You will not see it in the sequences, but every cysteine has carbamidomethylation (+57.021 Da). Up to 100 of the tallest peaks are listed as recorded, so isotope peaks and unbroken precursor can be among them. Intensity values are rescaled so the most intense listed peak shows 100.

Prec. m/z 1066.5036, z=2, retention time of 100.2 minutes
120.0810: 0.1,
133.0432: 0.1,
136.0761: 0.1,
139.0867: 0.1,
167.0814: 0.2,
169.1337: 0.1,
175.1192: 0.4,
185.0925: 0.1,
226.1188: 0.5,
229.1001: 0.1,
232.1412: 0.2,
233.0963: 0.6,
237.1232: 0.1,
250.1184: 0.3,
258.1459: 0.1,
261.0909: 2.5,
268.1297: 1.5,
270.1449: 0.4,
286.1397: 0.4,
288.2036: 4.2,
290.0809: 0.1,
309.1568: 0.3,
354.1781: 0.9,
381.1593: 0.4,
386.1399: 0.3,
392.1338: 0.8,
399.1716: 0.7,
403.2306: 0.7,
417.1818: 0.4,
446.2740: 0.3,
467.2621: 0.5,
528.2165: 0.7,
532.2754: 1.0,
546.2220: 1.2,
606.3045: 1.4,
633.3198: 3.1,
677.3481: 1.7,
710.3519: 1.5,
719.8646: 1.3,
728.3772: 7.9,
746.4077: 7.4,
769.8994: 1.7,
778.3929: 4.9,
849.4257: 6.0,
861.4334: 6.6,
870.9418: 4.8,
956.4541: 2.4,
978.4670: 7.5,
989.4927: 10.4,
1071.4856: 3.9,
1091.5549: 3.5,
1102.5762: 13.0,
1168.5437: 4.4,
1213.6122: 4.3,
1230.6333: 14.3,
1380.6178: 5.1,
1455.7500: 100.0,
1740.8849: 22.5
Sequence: MEMPSTPQQLQN(+0.98)LTEDIR, probability 98%
Chemical formula: C88H146N24O33S2 | Error: +0.0 ppm | Bond coverage: 13 of 17
Annotated peaks:
int. PS-H2O 167.0814
y1+ 175.1192
int. PS 185.0925
int. PQ 226.1188
int. MP 229.1001
a2+ 233.0963
b2+ 261.0909
int. PST-H2O 268.1297
int. PST 286.1397
y2+ 288.2036
int. PQQ 354.1781
b3+ 392.1338
y3+ 403.2306
int. MPST 417.1818
int. PQQL 467.2621
y4+ 532.2754
y5+ 633.3198
int. PQQLQN(+0.98) 710.3519
y12-NH3++ 719.8646
y12++ 728.3772
y6+ 746.4077
y13-H2O++ 769.8994
y7+ 861.4334
y15++ 870.9418
y8+ 989.4927
y9+ 1102.5762
y10-NH3+ 1213.6122
y10+ 1230.6333
y12+ 1455.7500
y15+ 1740.8849

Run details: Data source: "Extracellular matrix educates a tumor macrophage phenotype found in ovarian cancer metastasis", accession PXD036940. Sample species: Homo sapiens. Recorded for this sample: clinical group: ovarian cancer metastasis; extract: ECM enrichment, urea solubilization, trypsin digest. The protein sample was treated with trypsin for digestion. Instrument | Q Exactive.